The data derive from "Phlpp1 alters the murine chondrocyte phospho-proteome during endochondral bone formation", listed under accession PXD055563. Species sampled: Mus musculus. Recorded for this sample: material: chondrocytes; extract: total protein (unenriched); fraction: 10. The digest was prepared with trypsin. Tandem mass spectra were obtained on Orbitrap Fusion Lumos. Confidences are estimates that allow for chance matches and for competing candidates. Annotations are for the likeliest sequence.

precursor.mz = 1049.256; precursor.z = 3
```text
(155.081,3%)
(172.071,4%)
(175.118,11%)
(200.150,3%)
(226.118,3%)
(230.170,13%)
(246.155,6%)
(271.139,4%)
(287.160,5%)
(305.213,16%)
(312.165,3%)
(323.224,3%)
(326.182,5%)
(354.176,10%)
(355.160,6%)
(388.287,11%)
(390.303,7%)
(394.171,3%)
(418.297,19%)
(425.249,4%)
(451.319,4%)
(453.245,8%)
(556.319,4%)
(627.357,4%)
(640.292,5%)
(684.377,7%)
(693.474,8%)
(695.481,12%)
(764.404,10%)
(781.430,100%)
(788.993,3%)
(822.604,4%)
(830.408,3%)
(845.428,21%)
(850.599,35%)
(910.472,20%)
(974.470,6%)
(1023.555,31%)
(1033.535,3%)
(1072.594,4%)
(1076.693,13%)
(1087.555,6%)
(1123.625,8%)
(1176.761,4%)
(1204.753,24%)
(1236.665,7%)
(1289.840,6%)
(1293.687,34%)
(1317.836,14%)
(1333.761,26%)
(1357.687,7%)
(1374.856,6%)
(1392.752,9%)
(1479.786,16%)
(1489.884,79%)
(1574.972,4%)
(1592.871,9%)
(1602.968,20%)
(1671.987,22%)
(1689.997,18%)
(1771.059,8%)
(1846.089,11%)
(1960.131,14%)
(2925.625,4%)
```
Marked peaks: 175.118 y1; 246.155 y2; 845.428 y9; 974.470 y10; 1087.555 y11; 1357.687 y14; 418.297 b1; 850.599 b2; 1076.693 b4; 1204.753 b5; 1317.836 b6; 1374.856 b7; 1489.884 b8; 1602.968 b9; 1689.997 b10; 1846.089 b12; 1960.131 b13; 556.319 y6-CH4SO; 627.357 y7-CH4SO; 684.377 y8-CH4SO; 781.430 y9-CH4SO; 910.472 y10-CH4SO; 1023.555 y11-CH4SO; 1236.665 y13-CH4SO; 1293.687 y14-CH4SO; 1392.752 y15-CH4SO; 1479.786 y16-CH4SO; 1592.871 y17-CH4SO; 1671.987 b10-H2O; 1771.059 b11-H2O; 390.303 a1; 822.604 a2; 1176.761 a5; 1289.840 a6; 1574.972 a9; 155.081 internal PG; 172.071 internal GN; 226.118 internal PGA; 271.139 internal VGN; 354.176 internal PGAGA; 355.160 internal PEQ; 453.245 internal PGAGAV; 640.292 internal PEQLGD; 305.213 tag ion
Possible peptides:
#1 (+304.21)-LK(+304.21)PEQLGDISVGNVLEPGAGAVM(+15.99)AR	high
Elemental formula: C125[13C]14H235N33[15N]4O42S
Intensity explained: 83%
Cleavages seen: 17 of 24
From protein: 3-ketoacyl-CoA thiolase A, peroxisomal (Acaa1a, Q921H8)
Protein positions: 78-102
Protein's organism: Mus musculus
Stretches of unproven order: P3-E4, P17-M23